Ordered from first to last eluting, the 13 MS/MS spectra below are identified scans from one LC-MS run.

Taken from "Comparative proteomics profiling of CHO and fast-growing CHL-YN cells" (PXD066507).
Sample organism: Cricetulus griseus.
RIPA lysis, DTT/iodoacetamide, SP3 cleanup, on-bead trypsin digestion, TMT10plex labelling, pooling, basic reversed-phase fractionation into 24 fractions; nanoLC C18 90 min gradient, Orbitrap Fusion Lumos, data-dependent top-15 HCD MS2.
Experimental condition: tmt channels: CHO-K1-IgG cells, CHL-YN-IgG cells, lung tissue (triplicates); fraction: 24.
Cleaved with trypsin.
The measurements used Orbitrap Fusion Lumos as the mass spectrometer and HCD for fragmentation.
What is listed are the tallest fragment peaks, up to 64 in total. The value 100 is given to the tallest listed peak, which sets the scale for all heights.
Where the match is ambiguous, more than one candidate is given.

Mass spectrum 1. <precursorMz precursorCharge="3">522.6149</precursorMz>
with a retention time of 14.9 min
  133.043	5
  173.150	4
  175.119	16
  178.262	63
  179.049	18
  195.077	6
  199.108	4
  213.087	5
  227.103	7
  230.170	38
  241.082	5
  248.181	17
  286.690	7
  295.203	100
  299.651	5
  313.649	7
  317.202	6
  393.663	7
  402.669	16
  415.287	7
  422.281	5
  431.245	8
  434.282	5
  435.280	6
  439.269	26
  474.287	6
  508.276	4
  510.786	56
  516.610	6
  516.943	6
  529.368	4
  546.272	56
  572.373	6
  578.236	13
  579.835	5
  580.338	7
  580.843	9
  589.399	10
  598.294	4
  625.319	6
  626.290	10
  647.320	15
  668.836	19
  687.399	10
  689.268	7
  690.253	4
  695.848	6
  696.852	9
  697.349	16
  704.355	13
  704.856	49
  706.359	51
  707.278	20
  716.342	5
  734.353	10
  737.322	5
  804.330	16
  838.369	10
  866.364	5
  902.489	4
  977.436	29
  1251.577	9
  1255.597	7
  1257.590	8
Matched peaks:
y1	175.119
y3	589.399
y3^2+	295.203
y7^2+	510.786
y10^2+	625.319
b1	317.202
b3	431.245
b4	546.272
b5	647.320
b6	734.353
b8	977.436
y3-NH3	572.373
y3-NH3^2+	286.690
y4-NH3	687.399
y6-NH3	902.489
b6-H2O	716.342
a6	706.359
precursor-H2O^3+	516.610
precursor-NH3^3+	516.943
tag ion	230.170
Top hit: [TMT6plex]-SGGDTSQN[Deamidated]GK[TMT6plex]R (confidence 99%)

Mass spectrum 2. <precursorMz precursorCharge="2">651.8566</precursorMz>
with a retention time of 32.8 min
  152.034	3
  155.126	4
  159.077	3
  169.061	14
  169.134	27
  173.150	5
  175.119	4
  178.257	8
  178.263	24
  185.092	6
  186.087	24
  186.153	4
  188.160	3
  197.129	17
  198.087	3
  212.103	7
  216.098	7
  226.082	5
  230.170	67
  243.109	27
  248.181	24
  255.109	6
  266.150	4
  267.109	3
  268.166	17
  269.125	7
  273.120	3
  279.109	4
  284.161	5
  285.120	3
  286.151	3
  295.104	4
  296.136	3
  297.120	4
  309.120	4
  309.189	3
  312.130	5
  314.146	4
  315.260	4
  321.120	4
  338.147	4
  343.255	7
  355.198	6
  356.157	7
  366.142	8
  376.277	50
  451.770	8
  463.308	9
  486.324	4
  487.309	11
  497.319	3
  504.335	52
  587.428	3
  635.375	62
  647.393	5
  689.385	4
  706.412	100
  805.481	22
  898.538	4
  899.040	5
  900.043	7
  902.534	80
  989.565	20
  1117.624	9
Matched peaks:
y1	376.277
y2	504.335
y3	635.375
y4	706.412
y5	805.481
y6	902.534
y6^2+	451.770
y7	989.565
y9	1117.624
b2	186.087
b3	243.109
b4	314.146
y2-H2O	486.324
y2-NH3	487.309
y4-NH3	689.385
b2-NH3	169.061
b3-NH3	226.082
b4-H2O	296.136
b4-NH3	297.120
a4	286.151
internal AS	159.077
internal PV-CO	169.134
internal SP	185.092
internal PV	197.129
internal GAS-H2O	198.087
internal GAS	216.098
internal SPV-H2O	266.150
internal PVA	268.166
internal SPV	284.161
internal ASPV	355.198
tag ion	230.170
Top hit: GQGASPVAMQK[TMT6plex] (confidence 99%)

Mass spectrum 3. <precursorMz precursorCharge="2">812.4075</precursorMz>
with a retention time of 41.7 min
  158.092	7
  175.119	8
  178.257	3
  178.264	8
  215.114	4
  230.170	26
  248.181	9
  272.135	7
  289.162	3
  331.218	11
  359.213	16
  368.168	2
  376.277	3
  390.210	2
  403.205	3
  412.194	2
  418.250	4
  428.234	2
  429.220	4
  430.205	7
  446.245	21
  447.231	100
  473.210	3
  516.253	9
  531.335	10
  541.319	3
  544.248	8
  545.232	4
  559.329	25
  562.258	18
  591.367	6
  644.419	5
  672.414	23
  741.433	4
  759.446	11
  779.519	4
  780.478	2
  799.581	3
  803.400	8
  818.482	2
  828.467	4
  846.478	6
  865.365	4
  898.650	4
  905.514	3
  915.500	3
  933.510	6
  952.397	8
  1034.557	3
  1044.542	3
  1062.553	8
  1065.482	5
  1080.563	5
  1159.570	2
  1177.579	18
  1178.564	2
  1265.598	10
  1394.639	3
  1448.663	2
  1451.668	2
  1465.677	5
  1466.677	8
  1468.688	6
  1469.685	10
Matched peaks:
y1	175.119
y3	289.162
y4	390.210
y5	447.231
y6	562.258
y9	865.365
y10	952.397
y11	1065.482
y12	1178.564
y13	1265.598
b1	359.213
b2	446.245
b3	559.329
b4	672.414
b5	759.446
b6	846.478
b7	933.510
b8	1062.553
b9	1177.579
y1-NH3	158.092
y2-NH3	215.114
y3-NH3	272.135
y5-H2O	429.220
y5-NH3	430.205
y6-H2O	544.248
y6-NH3	545.232
b2-H2O	428.234
b3-H2O	541.319
b5-H2O	741.433
b6-H2O	828.467
b7-H2O	915.500
b8-H2O	1044.542
b9-H2O	1159.570
a1	331.218
a2	418.250
a3	531.335
a4	644.419
a6	818.482
a7	905.514
a8	1034.557
precursor-H2O^2+	803.400
tag ion	230.170
Top hit: [TMT6plex]-ESLLSSSEN[Deamidated]GTGGR (confidence 99%)

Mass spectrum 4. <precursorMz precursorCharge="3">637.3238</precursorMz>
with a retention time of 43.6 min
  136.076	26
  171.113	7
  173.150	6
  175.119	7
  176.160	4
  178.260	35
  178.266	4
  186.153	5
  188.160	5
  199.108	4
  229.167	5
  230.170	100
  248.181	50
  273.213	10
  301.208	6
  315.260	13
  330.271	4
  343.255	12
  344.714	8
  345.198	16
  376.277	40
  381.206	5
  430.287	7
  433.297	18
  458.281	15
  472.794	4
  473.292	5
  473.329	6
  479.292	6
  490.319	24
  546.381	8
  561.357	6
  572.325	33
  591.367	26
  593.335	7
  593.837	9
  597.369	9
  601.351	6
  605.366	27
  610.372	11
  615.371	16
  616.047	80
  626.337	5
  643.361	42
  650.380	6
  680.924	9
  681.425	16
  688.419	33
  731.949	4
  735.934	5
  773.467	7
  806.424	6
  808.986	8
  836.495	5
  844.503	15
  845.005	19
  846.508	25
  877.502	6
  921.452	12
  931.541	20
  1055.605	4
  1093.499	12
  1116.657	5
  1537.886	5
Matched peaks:
y1	376.277
y2	490.319
y3	591.367
y4	688.419
y4^2+	344.714
b1	345.198
b2	458.281
b3	572.325
b4	643.361
b5	806.424
b6	921.452
b8	1093.499
y2-NH3	473.292
b4-NH3	626.337
a2	430.287
a4	615.371
Imm-Y	136.076
tag ion	230.170
Top hit: [TMT6plex]-DINAYN[Deamidated]GDEPTNK[TMT6plex] (confidence 99%)

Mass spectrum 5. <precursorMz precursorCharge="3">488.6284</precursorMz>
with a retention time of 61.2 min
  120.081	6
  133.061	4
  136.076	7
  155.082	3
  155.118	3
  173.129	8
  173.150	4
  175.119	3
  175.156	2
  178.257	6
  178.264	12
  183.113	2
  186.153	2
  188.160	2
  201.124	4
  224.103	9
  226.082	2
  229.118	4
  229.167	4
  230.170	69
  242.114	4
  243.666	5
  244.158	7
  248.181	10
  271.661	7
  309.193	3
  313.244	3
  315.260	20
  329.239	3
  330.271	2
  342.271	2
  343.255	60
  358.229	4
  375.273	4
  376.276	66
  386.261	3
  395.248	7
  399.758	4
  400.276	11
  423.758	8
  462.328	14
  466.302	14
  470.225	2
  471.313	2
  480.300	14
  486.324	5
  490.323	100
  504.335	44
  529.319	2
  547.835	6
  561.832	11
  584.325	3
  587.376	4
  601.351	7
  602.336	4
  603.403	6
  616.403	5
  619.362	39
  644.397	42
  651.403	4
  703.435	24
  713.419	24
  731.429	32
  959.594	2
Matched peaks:
y1	376.276
y2	504.335
y3	619.362
b1	343.255
b2	490.323
b3	587.376
b4	644.397
b5	731.429
y2-H2O	486.324
y2-NH3^2+	244.158
y3-H2O	601.351
y3-NH3	602.336
b5-H2O	713.419
a1	315.260
a2	462.328
a4	616.403
a5	703.435
internal PG	155.082
internal SL-CO	173.129
internal SL-H2O	183.113
internal SL	201.124
internal PGS-H2O	224.103
internal LD	229.118
internal PGS	242.114
internal PGSLD	470.225
Imm-F	120.081
tag ion	230.170
Top hit: [TMT6plex]-LFPGSLDQK[TMT6plex] isolated at M+1 (confidence 99%)

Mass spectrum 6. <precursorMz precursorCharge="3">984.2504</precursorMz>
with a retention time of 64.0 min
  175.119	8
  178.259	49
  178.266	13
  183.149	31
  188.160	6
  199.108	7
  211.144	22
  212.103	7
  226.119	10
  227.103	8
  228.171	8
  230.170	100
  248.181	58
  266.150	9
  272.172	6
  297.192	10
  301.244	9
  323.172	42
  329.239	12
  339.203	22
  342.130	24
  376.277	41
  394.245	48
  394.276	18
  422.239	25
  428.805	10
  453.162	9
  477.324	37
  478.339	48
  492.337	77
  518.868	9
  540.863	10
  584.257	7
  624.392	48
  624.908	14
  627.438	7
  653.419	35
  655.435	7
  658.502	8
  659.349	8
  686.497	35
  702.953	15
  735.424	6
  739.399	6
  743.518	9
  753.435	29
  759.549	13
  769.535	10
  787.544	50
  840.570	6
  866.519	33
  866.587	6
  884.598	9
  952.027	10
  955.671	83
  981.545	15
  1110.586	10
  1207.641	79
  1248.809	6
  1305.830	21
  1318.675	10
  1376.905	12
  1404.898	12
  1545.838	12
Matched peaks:
y1	376.277
y2	477.324
y3	624.392
y4	753.435
y5	866.519
y6	981.545
y7	1110.586
y8	1207.641
y11	1545.838
b1	329.239
b2	686.497
b3	787.544
b3^2+	394.276
b4	884.598
b5^2+	492.337
b6^2+	540.863
b8	1248.809
b8^2+	624.908
b9	1305.830
b9^2+	653.419
b10	1404.898
b10^2+	702.953
y4-H2O	735.424
y9-NH3	1318.675
y9-H2O^2+	659.349
b3-H2O	769.535
b4-H2O	866.587
a1	301.244
a2	658.502
a3	759.549
a10	1376.905
internal PL-CO	183.149
internal TP	199.108
internal PL	211.144
internal QP	226.119
internal PE	227.103
internal PPA	266.150
internal PPAG	323.172
internal PLQ	339.203
internal PED	342.130
internal PPAGV	422.239
internal PEDLE	584.257
internal K[TMT6plex]TPV	655.435
tag ion	230.170
Top hit: [TMT6plex]-VK[TMT6plex]TPVPPAGVPLQPEDLEFTK[TMT6plex] isolated at M+1 (confidence 99%)

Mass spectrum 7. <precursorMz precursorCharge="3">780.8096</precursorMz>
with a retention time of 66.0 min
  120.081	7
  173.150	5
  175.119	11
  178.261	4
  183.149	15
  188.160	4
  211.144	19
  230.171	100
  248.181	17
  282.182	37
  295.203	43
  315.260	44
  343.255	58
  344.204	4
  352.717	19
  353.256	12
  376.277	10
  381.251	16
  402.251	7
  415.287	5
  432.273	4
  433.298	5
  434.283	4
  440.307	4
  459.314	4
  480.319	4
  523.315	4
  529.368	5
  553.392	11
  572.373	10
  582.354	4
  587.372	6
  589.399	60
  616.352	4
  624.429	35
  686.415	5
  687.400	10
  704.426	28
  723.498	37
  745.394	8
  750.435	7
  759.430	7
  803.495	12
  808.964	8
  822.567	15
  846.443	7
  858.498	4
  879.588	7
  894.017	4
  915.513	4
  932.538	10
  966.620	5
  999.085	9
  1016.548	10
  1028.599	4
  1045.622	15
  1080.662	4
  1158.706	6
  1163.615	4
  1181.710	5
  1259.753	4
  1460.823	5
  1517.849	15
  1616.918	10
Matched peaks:
y1	175.119
y3	589.399
y3^2+	295.203
y4	704.426
y4^2+	352.717
y5	803.495
y5^2+	402.251
y6	932.538
y7	1045.622
y7^2+	523.315
y8	1158.706
y9	1259.753
y10^2+	687.400
y11	1460.823
y12	1517.849
y12^2+	759.430
y13	1616.918
y13^2+	808.964
y14^2+	858.498
y15^2+	894.017
y17^2+	999.085
b1	343.255
b2	440.307
b3	553.392
b4	624.429
b5	723.498
b6	822.567
b7	879.588
b8	966.620
b9	1080.662
b10	1181.710
y3-NH3	572.373
y4-H2O	686.415
y4-NH3^2+	344.204
y6-NH3	915.513
y7-NH3	1028.599
a1	315.260
internal PL-CO	183.149
internal PL	211.144
internal PLA	282.182
internal PLAV	381.251
internal GK[TMT6plex]	415.287
internal PLAVV	480.319
tag ion	230.171
Top hit: [TMT6plex]-LPLAVVGSNTIIEVN[Deamidated]GK[TMT6plex]R isolated at M+1 (confidence 90%)

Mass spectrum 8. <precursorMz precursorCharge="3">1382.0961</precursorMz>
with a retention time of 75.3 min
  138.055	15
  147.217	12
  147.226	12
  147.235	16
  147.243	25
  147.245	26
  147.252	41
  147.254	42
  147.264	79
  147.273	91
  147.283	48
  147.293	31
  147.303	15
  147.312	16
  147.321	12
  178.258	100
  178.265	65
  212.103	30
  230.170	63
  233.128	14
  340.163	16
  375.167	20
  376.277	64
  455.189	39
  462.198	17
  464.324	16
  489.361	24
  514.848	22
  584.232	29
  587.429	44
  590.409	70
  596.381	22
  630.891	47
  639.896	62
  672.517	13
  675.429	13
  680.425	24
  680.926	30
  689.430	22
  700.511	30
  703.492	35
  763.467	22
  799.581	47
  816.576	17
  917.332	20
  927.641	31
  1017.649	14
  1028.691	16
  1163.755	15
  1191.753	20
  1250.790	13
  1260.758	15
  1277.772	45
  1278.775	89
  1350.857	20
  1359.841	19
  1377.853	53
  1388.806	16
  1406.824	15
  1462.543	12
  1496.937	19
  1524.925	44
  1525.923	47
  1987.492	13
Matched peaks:
y1	376.277
y2	489.361
y3	590.409
y4	703.492
y5	816.576
y7	1017.649
y9	1277.772
b1	587.429
b2	700.511
b3	799.581
b4	927.641
b4^2+	464.324
b5	1028.691
b5^2+	514.848
b6	1191.753
b6^2+	596.381
b7	1278.775
b7^2+	639.896
b8	1377.853
b8^2+	689.430
b9	1524.925
y10-NH3	1388.806
b7-H2O^2+	630.891
b8-H2O	1359.841
b8-H2O^2+	680.425
a2	672.517
a6	1163.755
a7	1250.790
internal PN	212.103
internal PNQ	340.163
internal PYN	375.167
internal PNQD	455.189
internal PYNS	462.198
internal PNQDE	584.232
tag ion	230.170
b8-H2O^2+ isotope	680.926
b9 isotope	1525.923
Top hit: [TMT6plex]-K[TMT6plex]LVQTYSVFPNQDEMSDVVVQPYNSLLTLK[TMT6plex] isolated at M+1 (confidence 98%)

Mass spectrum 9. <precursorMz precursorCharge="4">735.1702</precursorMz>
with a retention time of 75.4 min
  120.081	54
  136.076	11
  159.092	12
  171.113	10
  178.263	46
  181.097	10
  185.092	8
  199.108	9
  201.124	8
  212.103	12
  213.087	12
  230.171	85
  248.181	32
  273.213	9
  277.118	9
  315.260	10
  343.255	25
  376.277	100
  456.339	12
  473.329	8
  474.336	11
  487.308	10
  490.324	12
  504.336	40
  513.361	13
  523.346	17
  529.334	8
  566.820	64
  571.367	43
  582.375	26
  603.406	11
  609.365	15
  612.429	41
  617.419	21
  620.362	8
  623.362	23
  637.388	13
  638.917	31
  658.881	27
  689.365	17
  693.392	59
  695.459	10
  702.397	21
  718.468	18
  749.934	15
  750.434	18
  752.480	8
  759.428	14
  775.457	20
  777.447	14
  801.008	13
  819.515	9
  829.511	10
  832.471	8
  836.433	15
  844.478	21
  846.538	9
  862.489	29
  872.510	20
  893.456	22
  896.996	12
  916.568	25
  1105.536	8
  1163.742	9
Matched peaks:
y1	376.277
y2	504.336
y3	617.419
y4	718.468
y5	819.515
y6	916.568
b1	343.255
b3	513.361
b4	612.429
b6	846.538
b9^2+	566.820
b10^2+	623.362
b11^2+	658.881
b12^2+	702.397
b14^2+	832.471
b15^2+	896.996
y2-NH3	487.308
b12-H2O^2+	693.392
b13-H2O^2+	749.934
a1	315.260
internal VA	171.113
internal PT-H2O	181.097
internal DP-CO	185.092
internal PT	199.108
internal SL	201.124
internal DP	213.087
internal FE	277.118
Imm-F	120.081
tag ion	230.171
b13-H2O^2+ isotope	750.434
Top hit: [TMT6plex]-LVAVPHGNDIASLFELDPTTLQK[TMT6plex] isolated at M+1 (confidence 99%)

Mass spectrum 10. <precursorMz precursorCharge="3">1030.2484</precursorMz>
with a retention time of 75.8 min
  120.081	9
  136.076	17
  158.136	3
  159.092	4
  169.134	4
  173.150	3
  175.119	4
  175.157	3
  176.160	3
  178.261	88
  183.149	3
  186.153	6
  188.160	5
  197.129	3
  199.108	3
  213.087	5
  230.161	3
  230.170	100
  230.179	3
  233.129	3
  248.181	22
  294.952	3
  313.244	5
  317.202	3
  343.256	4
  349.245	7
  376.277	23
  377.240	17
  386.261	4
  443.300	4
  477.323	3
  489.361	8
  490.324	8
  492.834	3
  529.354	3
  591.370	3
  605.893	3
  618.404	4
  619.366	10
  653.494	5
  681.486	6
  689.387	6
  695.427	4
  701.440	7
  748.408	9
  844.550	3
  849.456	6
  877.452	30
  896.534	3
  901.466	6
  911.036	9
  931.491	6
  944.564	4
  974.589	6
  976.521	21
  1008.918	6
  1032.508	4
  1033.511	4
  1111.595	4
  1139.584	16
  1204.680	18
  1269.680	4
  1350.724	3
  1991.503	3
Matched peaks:
y1	376.277
y2	489.361
y3	618.404
b1	377.240
b2	490.324
b3	619.366
b4	748.408
b5	877.452
b6	976.521
b7	1139.584
y4-CH4SO	701.440
y7-CH4SO	944.564
y9-CH4SO	1204.680
a1	349.245
a3	591.370
a5	849.456
a7	1111.595
internal PLLK[TMT6plex]	681.486
Imm-F	120.081
Imm-Y	136.076
tag ion	230.170
Top hit: [TMT6plex]-FLEEEVYPLLK[TMT6plex]PYGSVM[Oxidation]ELK[TMT6plex] isolated at M+1 (confidence 85%) / [TMT6plex]-FLEEEVYP[Oxidation]LLK[TMT6plex]PYGSVMELK[TMT6plex] isolated at M+1 (confidence 5%) / [TMT6plex]-FLEEEVYPLLK[TMT6plex]P[Oxidation]YGSVMELK[TMT6plex] isolated at M+1 (confidence 5%)
These differ only in where the modification sits.

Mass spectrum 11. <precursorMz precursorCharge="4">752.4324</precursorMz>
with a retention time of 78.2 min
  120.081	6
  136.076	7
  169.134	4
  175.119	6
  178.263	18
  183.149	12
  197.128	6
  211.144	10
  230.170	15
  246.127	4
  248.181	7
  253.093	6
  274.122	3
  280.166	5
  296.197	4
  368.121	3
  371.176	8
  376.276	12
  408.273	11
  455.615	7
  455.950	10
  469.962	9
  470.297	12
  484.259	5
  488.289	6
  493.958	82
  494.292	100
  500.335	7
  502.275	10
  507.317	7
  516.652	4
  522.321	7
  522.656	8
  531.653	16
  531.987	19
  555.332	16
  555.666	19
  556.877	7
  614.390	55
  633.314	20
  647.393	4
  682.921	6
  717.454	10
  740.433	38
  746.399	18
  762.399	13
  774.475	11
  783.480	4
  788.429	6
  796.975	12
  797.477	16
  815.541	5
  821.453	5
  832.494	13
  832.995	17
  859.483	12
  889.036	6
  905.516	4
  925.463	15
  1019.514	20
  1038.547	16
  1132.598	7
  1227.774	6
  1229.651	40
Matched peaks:
y1	175.119
y4	502.275
y5	633.314
y6	746.399
y7	859.483
y8	1019.514
y9	1132.598
y10	1229.651
y14^2+	821.453
b3	815.541
b3^2+	408.273
b5^2+	500.335
b6^2+	556.877
b7	1227.774
b7^2+	614.390
b8^2+	682.921
b8^3+	455.615
b9^2+	740.433
b9^3+	493.958
b10^2+	796.975
b10^3+	531.653
b11^2+	832.494
b11^3+	555.332
b12^2+	889.036
internal LP-CO	183.149
internal LP	211.144
internal LC[Carbamidomethyl]-CO	246.127
internal DH	253.093
internal LC[Carbamidomethyl]	274.122
internal DHD	368.121
internal PLC[Carbamidomethyl]	371.176
internal LPLC[Carbamidomethyl]	484.259
tag ion	230.170
b8^3+ isotope	455.950
b9^3+ isotope	494.292
b10^3+ isotope	531.987
b11^3+ isotope	555.666
b10^2+ isotope	797.477
b11^2+ isotope	832.995
Top hit: [TMT6plex]-LK[TMT6plex]DALLDHDLALPLC[Carbamidomethyl]LLMAQQR isolated at M+1 (confidence 99%)

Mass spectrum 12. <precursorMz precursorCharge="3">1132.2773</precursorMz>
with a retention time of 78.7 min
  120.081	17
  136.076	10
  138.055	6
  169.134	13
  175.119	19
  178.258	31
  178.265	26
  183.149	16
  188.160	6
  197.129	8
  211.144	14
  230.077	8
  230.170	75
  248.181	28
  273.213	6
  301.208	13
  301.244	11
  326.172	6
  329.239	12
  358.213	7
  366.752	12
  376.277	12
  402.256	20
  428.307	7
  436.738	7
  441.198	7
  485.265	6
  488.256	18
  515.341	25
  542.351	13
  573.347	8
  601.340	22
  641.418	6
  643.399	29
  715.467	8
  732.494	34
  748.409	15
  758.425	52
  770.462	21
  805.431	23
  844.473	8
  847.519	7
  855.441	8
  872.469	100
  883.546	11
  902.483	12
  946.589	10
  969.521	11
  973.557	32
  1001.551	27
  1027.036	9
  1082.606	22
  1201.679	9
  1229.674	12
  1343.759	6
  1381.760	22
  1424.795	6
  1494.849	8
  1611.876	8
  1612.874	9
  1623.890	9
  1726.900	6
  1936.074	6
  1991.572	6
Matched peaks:
y1	175.119
y4	732.494
y4^2+	366.752
y5	847.519
y6	946.589
y11	1611.876
y12	1726.900
b1	301.208
b2	402.256
b3	515.341
b4	643.399
b5	758.425
b6	872.469
b7	969.521
b8	1082.606
b9	1229.674
y4-NH3	715.467
b6-NH3	855.441
a1	273.213
a6	844.473
a9	1201.679
internal PV-CO	169.134
internal PL-CO	183.149
internal PV	197.129
internal PL	211.144
internal DN	230.077
internal PVE	326.172
internal PLF	358.213
internal PVED	441.198
Imm-F	120.081
Imm-Y	136.076
tag ion	230.170
y11 isotope	1612.874
Top hit: [TMT6plex]-ATLQDNPLFLPVEDTSYQWVDSLK[TMT6plex]R isolated at M+1 (confidence 99%)

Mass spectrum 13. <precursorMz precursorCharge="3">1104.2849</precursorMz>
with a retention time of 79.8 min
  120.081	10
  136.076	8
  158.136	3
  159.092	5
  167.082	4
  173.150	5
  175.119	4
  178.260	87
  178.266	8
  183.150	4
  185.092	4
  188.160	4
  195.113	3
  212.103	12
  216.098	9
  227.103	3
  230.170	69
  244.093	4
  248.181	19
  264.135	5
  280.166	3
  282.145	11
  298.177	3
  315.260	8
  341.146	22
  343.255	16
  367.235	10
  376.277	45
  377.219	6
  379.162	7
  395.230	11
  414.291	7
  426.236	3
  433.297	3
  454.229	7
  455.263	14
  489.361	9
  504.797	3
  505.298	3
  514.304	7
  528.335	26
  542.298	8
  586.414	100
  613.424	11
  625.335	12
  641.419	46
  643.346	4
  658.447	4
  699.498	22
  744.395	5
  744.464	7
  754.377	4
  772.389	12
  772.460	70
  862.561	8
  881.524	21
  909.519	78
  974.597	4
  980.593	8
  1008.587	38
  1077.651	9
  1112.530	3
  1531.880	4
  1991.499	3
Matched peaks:
y1	376.277
y2	489.361
y3	586.414
y4	699.498
y5	862.561
y7	1077.651
b1	343.255
b2	414.291
b3	528.335
b4	641.419
b5	772.460
b6	909.519
b6^2+	455.263
b7	1008.587
b7^2+	504.797
b12-H2O	1531.880
a1	315.260
a4	613.424
a5	744.464
a6	881.524
a7	980.593
internal PS-H2O	167.082
internal PS	185.092
internal PP	195.113
internal PN	212.103
internal SQ	216.098
internal EP	227.103
internal NE	244.093
internal PPS-H2O	264.135
internal PSL-H2O	280.166
internal PPS	282.145
internal PSL	298.177
internal EPN	341.146
internal SQY	379.162
internal PPSL	395.230
internal PNEI	454.229
internal PPSLF	542.298
internal PPSLFT	643.346
Imm-F	120.081
Imm-Y	136.076
tag ion	230.170
b7^2+ isotope	505.298
Top hit: [TMT6plex]-IANLMHVPPSLFTEPNEISQYLPIK[TMT6plex] isolated at M+1 (confidence 98%)